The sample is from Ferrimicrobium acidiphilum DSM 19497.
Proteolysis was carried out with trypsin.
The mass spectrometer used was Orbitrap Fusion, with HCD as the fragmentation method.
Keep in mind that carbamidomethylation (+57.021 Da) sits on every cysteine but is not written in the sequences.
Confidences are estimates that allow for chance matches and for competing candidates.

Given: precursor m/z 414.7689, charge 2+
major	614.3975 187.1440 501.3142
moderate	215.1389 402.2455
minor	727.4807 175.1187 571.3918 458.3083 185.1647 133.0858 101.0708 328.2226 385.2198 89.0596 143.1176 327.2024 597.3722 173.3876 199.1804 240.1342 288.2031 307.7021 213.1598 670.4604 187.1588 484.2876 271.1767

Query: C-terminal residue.
That is arginine (R).

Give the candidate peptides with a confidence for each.
* TLLVNLR: 0.99

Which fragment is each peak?
614.3975 -> y5 | 187.1440 -> a2 | 501.3142 -> y4 | 215.1389 -> b2 | 402.2455 -> y3 | 727.4807 -> y6 | 175.1187 -> y1 | 185.1647 -> int(LV-CO) | 328.2226 -> b3 | 385.2198 -> y3-NH3 | 327.2024 -> int(LVN) | 597.3722 -> y5-NH3 | 288.2031 -> y2 | 307.7021 -> y5++ | 213.1598 -> int(LV) | 484.2876 -> y4-NH3 | 271.1767 -> y2-NH3